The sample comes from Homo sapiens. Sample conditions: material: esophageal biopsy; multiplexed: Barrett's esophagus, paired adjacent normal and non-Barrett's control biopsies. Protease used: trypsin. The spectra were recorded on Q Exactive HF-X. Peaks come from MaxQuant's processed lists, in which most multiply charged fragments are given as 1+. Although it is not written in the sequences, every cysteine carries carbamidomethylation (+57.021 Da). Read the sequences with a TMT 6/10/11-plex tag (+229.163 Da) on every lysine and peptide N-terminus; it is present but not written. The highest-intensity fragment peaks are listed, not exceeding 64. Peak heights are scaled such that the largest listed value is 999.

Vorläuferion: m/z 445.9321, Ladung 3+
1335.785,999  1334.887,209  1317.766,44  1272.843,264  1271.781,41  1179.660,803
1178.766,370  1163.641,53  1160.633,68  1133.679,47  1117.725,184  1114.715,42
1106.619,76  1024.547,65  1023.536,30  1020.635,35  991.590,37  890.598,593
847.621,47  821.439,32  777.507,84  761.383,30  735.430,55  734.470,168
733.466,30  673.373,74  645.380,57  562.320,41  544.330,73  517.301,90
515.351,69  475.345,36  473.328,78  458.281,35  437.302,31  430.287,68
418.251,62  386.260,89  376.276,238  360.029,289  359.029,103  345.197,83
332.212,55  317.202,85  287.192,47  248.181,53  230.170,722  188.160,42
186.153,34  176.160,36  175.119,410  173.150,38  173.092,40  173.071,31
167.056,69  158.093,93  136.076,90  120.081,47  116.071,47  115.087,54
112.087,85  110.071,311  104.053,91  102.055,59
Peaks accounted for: y1 = 175.119, y3²⁺ = 332.212, b1 = 317.202, b2 = 430.287, b3 = 544.330, b4 = 673.373, y1-NH3 = 158.093, y2-NH3 = 515.351, a4 = 645.380, parent = 1335.785, immonium E = 102.055, immonium M = 104.053, immonium R-NH3 = 112.087, intact tag = 230.170
Call: SLNEMKR
Confidence: low
Alternatives: SINEMKR [low]
Leucine and isoleucine cannot be told apart here.